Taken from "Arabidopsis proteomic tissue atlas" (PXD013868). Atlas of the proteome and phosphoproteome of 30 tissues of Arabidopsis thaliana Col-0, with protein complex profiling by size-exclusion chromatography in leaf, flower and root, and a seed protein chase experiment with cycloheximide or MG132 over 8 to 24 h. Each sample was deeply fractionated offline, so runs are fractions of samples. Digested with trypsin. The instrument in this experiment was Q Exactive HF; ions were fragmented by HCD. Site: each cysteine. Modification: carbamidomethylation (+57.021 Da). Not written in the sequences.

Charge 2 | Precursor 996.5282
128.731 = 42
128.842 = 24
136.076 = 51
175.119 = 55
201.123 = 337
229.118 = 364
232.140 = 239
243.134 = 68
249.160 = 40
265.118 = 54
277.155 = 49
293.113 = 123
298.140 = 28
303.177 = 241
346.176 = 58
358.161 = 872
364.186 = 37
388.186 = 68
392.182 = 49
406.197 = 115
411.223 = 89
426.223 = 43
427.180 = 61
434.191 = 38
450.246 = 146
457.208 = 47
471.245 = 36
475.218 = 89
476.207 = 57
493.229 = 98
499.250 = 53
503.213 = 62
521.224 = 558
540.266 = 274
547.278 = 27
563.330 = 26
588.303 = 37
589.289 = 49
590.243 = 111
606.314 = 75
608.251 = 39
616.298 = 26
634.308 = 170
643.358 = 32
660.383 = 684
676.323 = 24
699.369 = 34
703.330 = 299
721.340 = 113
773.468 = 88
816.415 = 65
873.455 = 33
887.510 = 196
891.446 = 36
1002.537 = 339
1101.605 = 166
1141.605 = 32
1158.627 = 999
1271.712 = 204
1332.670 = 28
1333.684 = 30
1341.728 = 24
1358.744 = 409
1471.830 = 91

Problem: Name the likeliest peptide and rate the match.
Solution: DIEYLSIGVDNLPLFAGR
Confidence: confident

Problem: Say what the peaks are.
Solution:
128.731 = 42 ?
128.842 = 24 ?
136.076 = 51 Imm-Y
175.119 = 55 y1
201.123 = 337 a2
229.118 = 364 b2
232.140 = 239 y2
243.134 = 68 internal IE
249.160 = 40 internal YL-CO
265.118 = 54 internal EY-CO
277.155 = 49 internal YL
293.113 = 123 internal EY
298.140 = 28 ?
303.177 = 241 y3
346.176 = 58 internal YLS-H2O
358.161 = 872 b3
364.186 = 37 internal YLS
388.186 = 68 internal IEY-H2O
392.182 = 49 ?
406.197 = 115 internal IEY
411.223 = 89 ?
426.223 = 43 ?
427.180 = 61 ?
434.191 = 38 ?
450.246 = 146 y4
457.208 = 47 ?
471.245 = 36 ?
475.218 = 89 ?
476.207 = 57 ?
493.229 = 98 a4
499.250 = 53 ?
503.213 = 62 b4-H2O
521.224 = 558 b4
540.266 = 274 ?
547.278 = 27 ?
563.330 = 26 y5
588.303 = 37 ?
589.289 = 49 ?
590.243 = 111 ?
606.314 = 75 a5
608.251 = 39 ?
616.298 = 26 b5-H2O
634.308 = 170 b5
643.358 = 32 y6-NH3
660.383 = 684 y6
676.323 = 24 ?
699.369 = 34 ?
703.330 = 299 b6-H2O
721.340 = 113 b6
773.468 = 88 y7
816.415 = 65 b7-H2O
873.455 = 33 ?
887.510 = 196 y8
891.446 = 36 b8
1002.537 = 339 y9
1101.605 = 166 y10
1141.605 = 32 y11-NH3
1158.627 = 999 y11
1271.712 = 204 y12
1332.670 = 28 b12
1333.684 = 30 b12 M+1
1341.728 = 24 y13-NH3
1358.744 = 409 y13
1471.830 = 91 y14

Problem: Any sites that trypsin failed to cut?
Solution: None present.

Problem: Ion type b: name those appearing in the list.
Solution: b2, b3, b4, b5, b6, b8 and b12.

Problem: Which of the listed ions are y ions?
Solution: y1, y2, y3, y4, y5, y6, y7, y8, y9, y10, y11, y12, y13 and y14.